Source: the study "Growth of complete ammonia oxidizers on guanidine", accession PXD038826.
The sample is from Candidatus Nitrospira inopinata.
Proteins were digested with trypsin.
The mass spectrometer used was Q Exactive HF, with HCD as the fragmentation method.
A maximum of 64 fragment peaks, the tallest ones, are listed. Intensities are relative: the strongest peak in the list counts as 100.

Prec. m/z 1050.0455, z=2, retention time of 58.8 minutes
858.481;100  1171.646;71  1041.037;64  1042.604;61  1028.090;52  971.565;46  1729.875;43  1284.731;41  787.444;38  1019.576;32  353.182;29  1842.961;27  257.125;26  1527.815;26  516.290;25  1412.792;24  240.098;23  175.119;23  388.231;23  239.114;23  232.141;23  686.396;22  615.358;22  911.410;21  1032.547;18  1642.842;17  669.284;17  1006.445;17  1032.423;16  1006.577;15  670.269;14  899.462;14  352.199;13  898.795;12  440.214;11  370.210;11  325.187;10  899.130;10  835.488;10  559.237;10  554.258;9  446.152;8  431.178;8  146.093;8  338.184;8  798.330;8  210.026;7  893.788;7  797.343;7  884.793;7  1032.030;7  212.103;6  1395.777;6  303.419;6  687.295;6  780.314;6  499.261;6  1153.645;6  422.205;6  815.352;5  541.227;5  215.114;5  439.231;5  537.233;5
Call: QQLSDDQLEAIATAVQGVGR [firm, 99%]
Calculated mass: 2098.0655 Da
Share of listed intensity explained: 76%
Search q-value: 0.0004
Protein: Uncharacterized protein (NITINOP_1484, A0A0S4KVQ9)
Protein's organism: Candidatus Nitrospira
Neutral mass: 2098.076 Da
Ions assigned: 175.119 = y1+; 232.141 = y2+; 388.231 = y4+; 516.290 = y5+; 615.358 = y6+; 686.396 = y7+; 787.444 = y8+; 858.481 = y9+; 971.565 = y10+; 1042.604 = y11+; 1171.646 = y12+; 1284.731 = y13+; 1412.792 = y14+; 1527.815 = y15+; 1642.842 = y16+; 1729.875 = y17+; 1842.961 = y18+; 257.125 = b2+; 370.210 = b3+; 687.295 = b6+; 815.352 = b7+; 215.114 = y2-NH3+; 499.261 = y5-NH3+; 1153.645 = y12-H2O+; 239.114 = b2-H2O+; 240.098 = b2-NH3+; 352.199 = b3-H2O+; 353.182 = b3-NH3+; 439.231 = b4-H2O+; 440.214 = b4-NH3+; 554.258 = b5-H2O+; 669.284 = b6-H2O+; 670.269 = b6-NH3+; 797.343 = b7-H2O+; 798.330 = b7-NH3+; 911.410 = b8-NH3+; 1041.037 = precursor-H2O++; 431.178 = int(LSDD); 446.152 = int(SDDQ)